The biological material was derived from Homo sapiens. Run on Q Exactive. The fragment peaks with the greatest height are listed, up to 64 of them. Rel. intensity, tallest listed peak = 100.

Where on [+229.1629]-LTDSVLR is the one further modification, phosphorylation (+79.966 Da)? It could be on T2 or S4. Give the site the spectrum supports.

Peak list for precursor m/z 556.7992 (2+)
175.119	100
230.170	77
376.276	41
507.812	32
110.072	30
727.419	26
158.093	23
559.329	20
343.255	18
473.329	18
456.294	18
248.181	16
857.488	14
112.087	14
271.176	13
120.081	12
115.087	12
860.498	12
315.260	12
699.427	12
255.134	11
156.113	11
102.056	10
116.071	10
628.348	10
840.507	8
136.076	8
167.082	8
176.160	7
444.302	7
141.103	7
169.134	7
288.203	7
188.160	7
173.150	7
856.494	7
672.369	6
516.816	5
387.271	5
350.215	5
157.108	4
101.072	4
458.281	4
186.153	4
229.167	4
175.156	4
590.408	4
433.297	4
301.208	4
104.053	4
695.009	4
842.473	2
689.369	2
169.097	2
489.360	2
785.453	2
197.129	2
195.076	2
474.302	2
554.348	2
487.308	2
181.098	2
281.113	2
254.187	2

The modification is assigned to S4: [+229.1629]-LTDS[+79.9663]VLR. S4 fits b2 at 444.302 and b3 at 559.329; the alternative, T2, fails to.

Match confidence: very high, 99%
Peak identities:
mz,ion
175.119,y1 +R
288.203,y2 +L
387.271,y3 +V
343.255,b1 +[+229.1629]-L
444.302,b2 +T
559.329,b3 +D
157.108,y1-H2O
158.093,y1-NH3
271.176,y2-NH3
456.294,y4-H3PO4
672.369,y6-H3PO4
628.348,b4-H3PO4
727.419,b5-H3PO4
840.507,b6-H3PO4
315.260,a1
507.812,prec-H3PO4^2
112.087,R-NH3 immonium
230.170,cleaved tag